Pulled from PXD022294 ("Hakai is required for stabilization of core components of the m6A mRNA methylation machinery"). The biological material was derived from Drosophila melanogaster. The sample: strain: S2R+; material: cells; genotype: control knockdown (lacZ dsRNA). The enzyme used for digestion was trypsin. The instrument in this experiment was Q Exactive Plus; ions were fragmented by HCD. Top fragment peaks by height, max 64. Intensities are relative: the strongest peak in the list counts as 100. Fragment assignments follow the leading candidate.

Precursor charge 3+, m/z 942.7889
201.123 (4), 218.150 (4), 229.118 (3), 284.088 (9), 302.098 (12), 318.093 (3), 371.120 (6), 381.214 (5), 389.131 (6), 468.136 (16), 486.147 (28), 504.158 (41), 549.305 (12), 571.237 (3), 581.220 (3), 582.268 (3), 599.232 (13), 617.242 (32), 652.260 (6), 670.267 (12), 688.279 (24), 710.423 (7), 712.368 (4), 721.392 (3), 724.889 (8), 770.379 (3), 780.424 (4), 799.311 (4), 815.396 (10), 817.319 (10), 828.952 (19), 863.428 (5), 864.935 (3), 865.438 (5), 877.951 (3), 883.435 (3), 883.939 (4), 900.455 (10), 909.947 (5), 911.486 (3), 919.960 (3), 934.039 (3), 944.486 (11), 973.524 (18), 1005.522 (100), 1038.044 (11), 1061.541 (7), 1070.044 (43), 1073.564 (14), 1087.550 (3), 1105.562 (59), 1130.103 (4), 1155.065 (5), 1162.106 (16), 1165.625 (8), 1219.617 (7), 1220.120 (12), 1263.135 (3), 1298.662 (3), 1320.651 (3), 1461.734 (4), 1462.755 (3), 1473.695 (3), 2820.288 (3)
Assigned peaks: 218.150 -> y2 +AK, 381.214 -> y3 +Y, 549.305 -> y5 +PA, 712.368 -> y6 +Y, 1473.695 -> y13, 815.396 -> y14++ +R, 864.935 -> y15++ +V, 900.455 -> y16++ +A, 1005.522 -> y18++ +PI, 1070.044 -> y19++ +E, 1105.562 -> y20++ +A, 1162.106 -> y21++ +L, 1219.617 -> y22++ +D, 1263.135 -> y23++ +S, 1320.651 -> y24++ +D, 302.098 -> b3 +(ac)-SGD, 389.131 -> b4 +S, 504.158 -> b5 +D, 617.242 -> b6 +L, 688.279 -> b7 +A, 817.319 -> b8 +E, 201.123 -> y2-NH3, 973.524 -> y18-CH4SO++, 1038.044 -> y19-CH4SO++, 1073.564 -> y20-CH4SO++, 1130.103 -> y21-CH4SO++, 284.088 -> b3-H2O, 371.120 -> b4-H2O, 486.147 -> b5-H2O, 599.232 -> b6-H2O, 670.267 -> b7-H2O, 799.311 -> b8-H2O, 229.118 -> internal DL, 318.093 -> internal DSD, 865.438 -> y15++ isotope, 1220.120 -> y22++ isotope
Peptide: (ac)-SGDSDLAEPIAVRPTSETVM(ox)YPAYAK
Estimated confidence: 85%
Could also be: anything else [15%]
Chemical formula: C123H192N30O44S
Monoisotopic mass: 2825.3429 Da
Precursor mass error: +0.7 ppm
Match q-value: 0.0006